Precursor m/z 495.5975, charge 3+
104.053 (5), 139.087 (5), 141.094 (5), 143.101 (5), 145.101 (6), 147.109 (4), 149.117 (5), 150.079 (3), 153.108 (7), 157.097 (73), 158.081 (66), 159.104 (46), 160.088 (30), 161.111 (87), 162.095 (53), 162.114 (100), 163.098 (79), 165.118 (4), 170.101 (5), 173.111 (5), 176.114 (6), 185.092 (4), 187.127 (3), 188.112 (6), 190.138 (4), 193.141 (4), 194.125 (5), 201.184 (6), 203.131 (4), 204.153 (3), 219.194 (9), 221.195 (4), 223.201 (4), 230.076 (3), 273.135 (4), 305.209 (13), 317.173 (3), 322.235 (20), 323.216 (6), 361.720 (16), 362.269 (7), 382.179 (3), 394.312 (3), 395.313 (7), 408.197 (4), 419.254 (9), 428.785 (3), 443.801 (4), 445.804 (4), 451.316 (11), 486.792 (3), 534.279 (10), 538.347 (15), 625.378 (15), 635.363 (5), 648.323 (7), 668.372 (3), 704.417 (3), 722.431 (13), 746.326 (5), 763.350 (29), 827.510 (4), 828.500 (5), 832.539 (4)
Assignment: (itraq8)-NDNDPSSK(itraq8) [probable]
Elemental formula: C47[13C]14H101N17[15N]2O23; Monoisotopic mass: 1483.7728 Da; Error: -1.4 ppm; Backbone bonds with an ion: 7 of 7; Source protein: AAA+ ATPase domain-containing protein (PHATRDRAFT_42728, B7FPB9); Residues: 145-152; Taxon: Phaeodactylum tricornutum; Order not fixed by the main ion series: none
Assigned peaks: y1 at 451.316, y2 at 538.347, y3 at 625.378, y4 at 722.431, y4++ at 361.720, b1 at 419.254, b2 at 534.279, b3 at 648.323, b4 at 763.350, y4-H2O at 704.417, b4-NH3 at 746.326, cleaved tag at 305.209

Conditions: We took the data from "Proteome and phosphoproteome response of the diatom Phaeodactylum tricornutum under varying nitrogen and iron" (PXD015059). Organism of origin: Phaeodactylum tricornutum. Proteins were subjected to digestion with trypsin. What were the spectra measured on? LTQ Orbitrap Velos.